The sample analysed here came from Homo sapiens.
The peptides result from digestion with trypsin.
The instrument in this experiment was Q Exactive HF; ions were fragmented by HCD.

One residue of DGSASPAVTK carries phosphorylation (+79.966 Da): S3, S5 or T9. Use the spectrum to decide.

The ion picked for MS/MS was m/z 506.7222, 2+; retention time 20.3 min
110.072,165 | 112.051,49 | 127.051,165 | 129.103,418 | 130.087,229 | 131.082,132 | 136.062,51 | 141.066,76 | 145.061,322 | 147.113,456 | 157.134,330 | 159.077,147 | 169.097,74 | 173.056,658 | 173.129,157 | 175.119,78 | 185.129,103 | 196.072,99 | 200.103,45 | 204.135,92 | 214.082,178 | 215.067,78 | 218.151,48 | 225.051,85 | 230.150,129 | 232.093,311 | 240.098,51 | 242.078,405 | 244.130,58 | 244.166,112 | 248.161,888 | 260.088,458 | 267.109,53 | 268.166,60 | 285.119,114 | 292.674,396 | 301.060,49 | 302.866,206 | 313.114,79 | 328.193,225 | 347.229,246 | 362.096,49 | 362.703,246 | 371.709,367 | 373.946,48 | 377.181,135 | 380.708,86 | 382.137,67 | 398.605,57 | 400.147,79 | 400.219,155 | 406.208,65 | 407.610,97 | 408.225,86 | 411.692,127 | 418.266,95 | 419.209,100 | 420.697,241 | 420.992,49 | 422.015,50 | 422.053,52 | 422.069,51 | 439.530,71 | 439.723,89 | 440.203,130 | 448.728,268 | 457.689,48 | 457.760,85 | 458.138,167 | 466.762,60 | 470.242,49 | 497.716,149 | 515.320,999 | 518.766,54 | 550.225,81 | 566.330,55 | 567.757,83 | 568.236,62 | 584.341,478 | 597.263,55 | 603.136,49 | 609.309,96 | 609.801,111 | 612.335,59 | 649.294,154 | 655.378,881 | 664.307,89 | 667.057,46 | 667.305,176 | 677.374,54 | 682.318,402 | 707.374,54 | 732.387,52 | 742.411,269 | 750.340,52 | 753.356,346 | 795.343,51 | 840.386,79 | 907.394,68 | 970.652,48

b3 at 260.088, y6 at 682.318 and y7 at 753.356 will fit S5 but will not fit S3. Checked against y2 at 248.161, y3 at 347.229 and y5 at 515.320: S5 fits, no fit for T9. Position of the modification: S5. Written out: DGSAS(+79.97)PAVTK.

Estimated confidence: secure
Marked peaks: y1-H2O 129.103; y1-NH3 130.087; int SA-CO 131.082; int SA-H2O 141.066; a2 145.061; y1 147.113; int SA 159.077; int PA 169.097; b2 173.056; y2-H2O 230.150; a3 232.093; b3-H2O 242.078; y2 248.161; b3 260.088; int PAV 268.166; y6-H3PO4²⁺ 292.674; b4-H2O 313.114; y7-H3PO4²⁺ 328.193; y3 347.229; y8-H3PO4²⁺ 371.709; y7²⁺ 377.181; b5-H3PO4 400.147; y9-H3PO4²⁺ 400.219; y8-H2O²⁺ 411.692; y4 418.266; y8²⁺ 420.697; y9-H2O²⁺ 440.203; precursor-H2O²⁺ 497.716; y5 515.320; b7-H3PO4 568.236; y6-H3PO4 584.341; y7-H3PO4 655.378; y6-H2O 664.307; b8-H3PO4 667.305; y6 682.318; y8-H3PO4 742.411; y7 753.356; y8 840.386